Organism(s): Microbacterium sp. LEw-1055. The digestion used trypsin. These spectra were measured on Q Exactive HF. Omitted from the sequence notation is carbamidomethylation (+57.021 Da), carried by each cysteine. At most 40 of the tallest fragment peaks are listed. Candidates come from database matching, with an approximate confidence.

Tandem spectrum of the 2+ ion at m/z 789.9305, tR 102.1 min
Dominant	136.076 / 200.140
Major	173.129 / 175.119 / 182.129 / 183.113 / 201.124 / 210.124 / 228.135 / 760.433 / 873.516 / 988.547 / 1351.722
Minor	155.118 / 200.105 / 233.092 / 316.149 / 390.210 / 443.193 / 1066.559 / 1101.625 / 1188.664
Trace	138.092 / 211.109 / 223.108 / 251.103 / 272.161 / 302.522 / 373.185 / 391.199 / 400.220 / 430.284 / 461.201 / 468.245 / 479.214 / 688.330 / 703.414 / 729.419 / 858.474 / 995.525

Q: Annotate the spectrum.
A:
- y(1) +R, 175.119
- y(4) +AGS, 390.210
- y(7) +SLI, 703.414
- y(8) +G, 760.433
- y(9) +L, 873.516
- y(10) +D, 988.547
- y(11) +L, 1101.625
- y(12) +S, 1188.664
- y(13) +Y, 1351.722
- b(2) +QV, 228.135
- b(3) +Y, 391.199
- b(2)-H2O, 210.124
- b(2)-NH3, 211.109
- b(3)-H2O, 373.185
- b(4)-NH3, 461.201
- b(6)-H2O, 688.330
- a(2), 200.140
- int. YS-CO, 223.108
- int. YS-H2O, 233.092
- int. YS, 251.103
- int. SLD, 316.149
- int. YSLD, 479.214
- immonium Y, 136.076

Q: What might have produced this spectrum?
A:
* QVYSLDLGSLIAGSR, 0.99
Likely also present: SIAQIAHEIADLAAR (2+), giving b(2) 201.124, b(3) 272.161, b(4) 400.220, y(8) 858.474, y(9) 995.525